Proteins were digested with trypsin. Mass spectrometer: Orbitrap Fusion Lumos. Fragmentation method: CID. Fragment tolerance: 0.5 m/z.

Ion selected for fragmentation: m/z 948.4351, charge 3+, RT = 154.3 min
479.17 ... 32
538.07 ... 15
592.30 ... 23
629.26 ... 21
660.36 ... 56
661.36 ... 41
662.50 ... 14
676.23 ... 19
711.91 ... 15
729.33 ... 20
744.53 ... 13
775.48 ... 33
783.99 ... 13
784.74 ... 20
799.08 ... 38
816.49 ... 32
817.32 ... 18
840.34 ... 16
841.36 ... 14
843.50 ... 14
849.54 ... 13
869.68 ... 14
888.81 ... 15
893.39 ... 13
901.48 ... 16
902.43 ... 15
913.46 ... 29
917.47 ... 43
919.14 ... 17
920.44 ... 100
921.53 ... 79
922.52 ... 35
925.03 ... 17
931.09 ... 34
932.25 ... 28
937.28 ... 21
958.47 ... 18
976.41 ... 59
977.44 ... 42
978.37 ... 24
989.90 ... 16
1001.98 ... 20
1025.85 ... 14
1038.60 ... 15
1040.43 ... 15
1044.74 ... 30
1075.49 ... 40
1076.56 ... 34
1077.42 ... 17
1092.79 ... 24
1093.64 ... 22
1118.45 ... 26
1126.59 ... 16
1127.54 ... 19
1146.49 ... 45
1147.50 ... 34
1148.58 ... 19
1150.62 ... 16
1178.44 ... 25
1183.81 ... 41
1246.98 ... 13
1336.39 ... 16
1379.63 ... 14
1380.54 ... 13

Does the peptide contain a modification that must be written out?
Affirmative: a TMT 6/10/11-plex tag on the N-terminus, carbamidomethylation on C16 and carbamidomethylation on C22.

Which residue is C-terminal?
Arginine (R).

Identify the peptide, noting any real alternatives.
(tmt)-MEGLPYPTMSETMAVC(cam)SHLGSC(cam)R (confidence 0.99)

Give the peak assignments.
y4 479.17, y5 592.30, b4 660.36, y6 729.33, b12(2+) 783.99, y7 816.49, y7 iso1 817.32, b13-H2O(2+) 840.34, b13(2+) 849.54, b6 920.44, y8 976.41, y8 iso1 977.44, y9 1075.49, y9 iso1 1076.56, y19(2+) 1092.79, b18(2+) 1126.59, y10 1146.49, y10 iso1 1147.50